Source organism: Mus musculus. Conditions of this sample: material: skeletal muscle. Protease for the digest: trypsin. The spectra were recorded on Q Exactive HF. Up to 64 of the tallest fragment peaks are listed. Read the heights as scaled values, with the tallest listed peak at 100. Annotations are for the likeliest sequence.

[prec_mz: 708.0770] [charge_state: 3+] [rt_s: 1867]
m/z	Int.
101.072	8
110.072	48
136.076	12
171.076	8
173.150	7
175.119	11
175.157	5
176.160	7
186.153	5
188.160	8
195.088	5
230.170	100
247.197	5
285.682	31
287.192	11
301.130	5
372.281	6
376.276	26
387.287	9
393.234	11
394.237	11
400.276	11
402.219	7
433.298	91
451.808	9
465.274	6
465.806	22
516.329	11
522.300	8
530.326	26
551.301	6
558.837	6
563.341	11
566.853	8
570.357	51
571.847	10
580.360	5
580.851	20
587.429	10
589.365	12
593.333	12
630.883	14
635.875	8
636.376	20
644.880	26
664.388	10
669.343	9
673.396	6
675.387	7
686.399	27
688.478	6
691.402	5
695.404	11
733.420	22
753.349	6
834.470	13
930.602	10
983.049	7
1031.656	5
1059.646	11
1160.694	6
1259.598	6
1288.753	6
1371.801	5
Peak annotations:
y1 +K(tmt): 376.276
y2 +G: 433.298
y3 +H: 570.357
y3^2: 285.682
y4 +Y: 733.420
y5 +T: 834.470
b1 +(tmt)-K(tmt): 587.429
b2 +T: 688.478
b4 +LE: 930.602
b4^2: 465.806
b5 +E: 1059.646
b5^2: 530.326
b6 +T: 1160.694
b6^2: 580.851
b7 +Q: 1288.753
b7^2: 644.880
b8^2 +T: 695.404
b6-H2O^2: 571.847
b7-H2O^2: 635.875
b8-H2O: 1371.801
b8-H2O^2: 686.399
a5: 1031.656
internal-HG: 195.088
internal-YH: 301.130
imm Q: 101.072
imm H: 110.072
imm Y: 136.076
tag ion: 230.170
Call: (tmt)-K(tmt)TLEETQTYHGK(tmt), 99%
Modifications: a TMT 6/10/11-plex tag on the N-terminus, a TMT 6/10/11-plex tag on K1 and a TMT 6/10/11-plex tag on K12
Calculated monoisotopic mass: 2121.2039 Da
Explained intensity: 67%
Backbone bonds with an ion: 10 of 11
From protein: Myomesin-1 (Myom1, Q62234)
Position in protein: 237-248
Species: Mus musculus
Residues the ladder does not order: L3-E4